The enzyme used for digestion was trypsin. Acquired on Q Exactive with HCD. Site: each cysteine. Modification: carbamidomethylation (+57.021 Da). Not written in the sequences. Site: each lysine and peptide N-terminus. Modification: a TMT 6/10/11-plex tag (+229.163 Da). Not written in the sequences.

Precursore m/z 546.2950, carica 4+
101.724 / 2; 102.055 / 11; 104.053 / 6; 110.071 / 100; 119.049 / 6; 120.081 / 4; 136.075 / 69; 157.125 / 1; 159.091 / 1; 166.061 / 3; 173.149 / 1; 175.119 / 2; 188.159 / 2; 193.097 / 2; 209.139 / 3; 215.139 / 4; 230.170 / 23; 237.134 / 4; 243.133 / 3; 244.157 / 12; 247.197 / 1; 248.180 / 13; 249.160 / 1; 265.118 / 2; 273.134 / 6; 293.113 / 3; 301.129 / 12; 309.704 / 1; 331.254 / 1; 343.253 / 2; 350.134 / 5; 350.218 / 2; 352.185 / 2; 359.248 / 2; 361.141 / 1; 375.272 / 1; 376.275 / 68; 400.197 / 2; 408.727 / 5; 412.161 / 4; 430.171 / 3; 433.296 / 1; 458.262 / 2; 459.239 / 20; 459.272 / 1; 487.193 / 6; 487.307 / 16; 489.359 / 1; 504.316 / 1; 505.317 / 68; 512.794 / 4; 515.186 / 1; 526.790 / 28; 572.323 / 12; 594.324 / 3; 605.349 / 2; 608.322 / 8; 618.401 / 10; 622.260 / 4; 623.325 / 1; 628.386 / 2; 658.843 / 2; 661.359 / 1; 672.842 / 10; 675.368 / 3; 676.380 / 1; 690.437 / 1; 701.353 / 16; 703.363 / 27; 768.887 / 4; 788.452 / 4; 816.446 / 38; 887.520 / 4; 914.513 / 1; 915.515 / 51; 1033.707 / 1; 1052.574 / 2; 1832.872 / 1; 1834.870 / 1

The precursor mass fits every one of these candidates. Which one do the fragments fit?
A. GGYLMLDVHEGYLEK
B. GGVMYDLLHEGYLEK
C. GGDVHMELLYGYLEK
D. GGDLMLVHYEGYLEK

Answer: D

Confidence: near certain, 99%
Identified fragments: 102.055 -> imm E, 104.053 -> imm M, 110.071 -> imm H, 136.075 -> imm Y, 209.139 -> int VH-CO, 215.139 -> int LE-CO, 230.170 -> whole tag, 237.134 -> int VH, 243.133 -> int LE, 244.157 -> y2-H2O 2+, 265.118 -> int YE-CO, 273.134 -> int HY-CO, 293.113 -> int YE, 301.129 -> int HY, 309.704 -> y3 2+, 350.134 -> int YEG, 350.218 -> int LVH, 359.248 -> y1-NH3, 376.275 -> y1, 400.197 -> int VHY, 412.161 -> int HYE-H2O, 430.171 -> int HYE, 459.239 -> b3, 487.193 -> int HYEG, 487.307 -> y2-H2O, 505.317 -> y2, 526.790 -> b8 2+, 572.323 -> b4, 608.322 -> b9 2+, 618.401 -> y3, 672.842 -> b10 2+, 675.368 -> a5, 701.353 -> b11 2+, 703.363 -> b5, 788.452 -> a6, 816.446 -> b6, 887.520 -> a7, 915.515 -> b7, 1052.574 -> b8